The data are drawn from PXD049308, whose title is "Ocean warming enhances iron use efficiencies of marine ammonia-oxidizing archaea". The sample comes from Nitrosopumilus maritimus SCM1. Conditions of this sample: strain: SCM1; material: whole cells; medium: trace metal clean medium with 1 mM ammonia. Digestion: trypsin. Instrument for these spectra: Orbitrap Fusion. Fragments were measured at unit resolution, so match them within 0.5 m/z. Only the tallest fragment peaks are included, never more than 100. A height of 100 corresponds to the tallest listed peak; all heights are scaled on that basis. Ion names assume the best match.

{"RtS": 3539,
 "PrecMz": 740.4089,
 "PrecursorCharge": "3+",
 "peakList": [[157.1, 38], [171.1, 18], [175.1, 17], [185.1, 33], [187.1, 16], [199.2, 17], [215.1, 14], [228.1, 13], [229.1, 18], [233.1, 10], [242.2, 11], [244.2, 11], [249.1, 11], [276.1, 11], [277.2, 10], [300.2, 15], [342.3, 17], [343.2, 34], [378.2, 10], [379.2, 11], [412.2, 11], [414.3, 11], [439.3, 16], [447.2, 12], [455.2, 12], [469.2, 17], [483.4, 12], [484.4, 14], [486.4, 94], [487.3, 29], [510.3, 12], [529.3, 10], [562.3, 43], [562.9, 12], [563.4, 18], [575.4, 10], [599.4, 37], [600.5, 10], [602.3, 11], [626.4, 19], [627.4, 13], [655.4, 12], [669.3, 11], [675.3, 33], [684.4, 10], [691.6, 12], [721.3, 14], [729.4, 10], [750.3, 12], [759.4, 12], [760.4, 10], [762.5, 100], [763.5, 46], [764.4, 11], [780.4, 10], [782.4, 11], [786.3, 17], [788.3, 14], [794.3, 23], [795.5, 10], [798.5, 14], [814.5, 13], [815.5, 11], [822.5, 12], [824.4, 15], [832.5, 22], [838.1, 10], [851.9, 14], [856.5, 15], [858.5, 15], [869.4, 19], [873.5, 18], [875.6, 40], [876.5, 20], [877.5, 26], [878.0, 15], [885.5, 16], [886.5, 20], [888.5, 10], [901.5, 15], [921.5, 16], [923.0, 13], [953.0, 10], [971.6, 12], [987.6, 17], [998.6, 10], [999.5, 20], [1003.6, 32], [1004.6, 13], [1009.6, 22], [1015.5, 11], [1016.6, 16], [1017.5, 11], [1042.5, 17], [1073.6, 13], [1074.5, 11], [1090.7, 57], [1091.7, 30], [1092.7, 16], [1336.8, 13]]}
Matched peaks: y1+ (175.1), y2+ (276.1), y4+ (486.4), y5+ (599.4), y6+ (762.5), y7+ (875.6), y8+ (1003.6), y9+ (1090.7), y10++ (602.3), b2+ (185.1), b3+ (300.2), b5+ (562.3), b6+ (675.3), b9+ (1016.6), b13++ (729.4), y4-NH3+ (469.2), b8-NH3+ (885.5), a2+ or y1-H2O+ (157.1), y4+ M+1 (487.3), y5+ M+1 (600.5), y6+ M+1 (763.5), y7+ M+1 (876.5), y8+ M+1 (1004.6), b9+ M+1 (1017.5), y9+ M+1 (1091.7)
Suggested sequence: AIDDFIINNLSQIYIPITR (prob. 99%)
Modified residues: none
Theoretical neutral mass: 2218.1998 Da
Error: +2.3 ppm
Share of listed intensity explained: 42%
Cleavages seen: 13 of 18
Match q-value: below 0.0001
Species: Nitrosopumilus maritimus
Residues the ladder does not order: A1-I2, D4-F5, I7-N9, P16-I17